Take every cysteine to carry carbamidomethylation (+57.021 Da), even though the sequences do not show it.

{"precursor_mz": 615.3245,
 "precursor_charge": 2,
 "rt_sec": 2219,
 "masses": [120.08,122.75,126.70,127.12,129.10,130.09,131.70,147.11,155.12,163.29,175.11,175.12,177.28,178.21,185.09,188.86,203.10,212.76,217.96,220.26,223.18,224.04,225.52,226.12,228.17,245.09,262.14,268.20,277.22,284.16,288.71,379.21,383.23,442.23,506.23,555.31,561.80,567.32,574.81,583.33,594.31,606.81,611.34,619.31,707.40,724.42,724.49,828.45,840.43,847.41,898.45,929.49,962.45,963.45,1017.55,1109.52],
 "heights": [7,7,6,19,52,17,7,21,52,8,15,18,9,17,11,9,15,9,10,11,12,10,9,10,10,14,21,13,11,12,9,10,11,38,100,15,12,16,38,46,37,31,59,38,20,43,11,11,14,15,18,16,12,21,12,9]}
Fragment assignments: 147.11 [y1 +K]; 262.14 [y2 +D]; 506.23 [y4 +PM(ox)]; 619.31 [y5 +I]; 847.41 [y7 +LD]; 962.45 [y8 +D]; 155.12 [b1 +(+26)-K]; 268.20 [b2 +L]; 383.23 [b3 +D]; 611.34 [b5 +LD]; 724.42 [b6 +I]; 129.10 [y1-H2O]; 130.09 [y1-NH3]; 442.23 [y4-CH4SO]; 555.31 [y5-CH4SO]; 898.45 [y8-CH4SO]; 594.31 [b5-NH3]; 707.40 [b6-NH3]; 127.12 [a1]; 583.33 [precursor-CH4SO^2]; 606.81 [precursor-NH3^2]; 245.09 [int. PM(ox)]
First choice: (+26)-KLDLDIPM(ox)DK (0.80)
Precursor neutral mass: 1228.634 Da

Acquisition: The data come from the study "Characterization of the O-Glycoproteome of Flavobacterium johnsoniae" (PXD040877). Species of origin: Flavobacterium johnsoniae UW101. Experimental condition: strain: UW101; extract: SDS-PAGE gel bands, trypsin digest. Digestion enzyme: trypsin. Acquired on Orbitrap Fusion Lumos.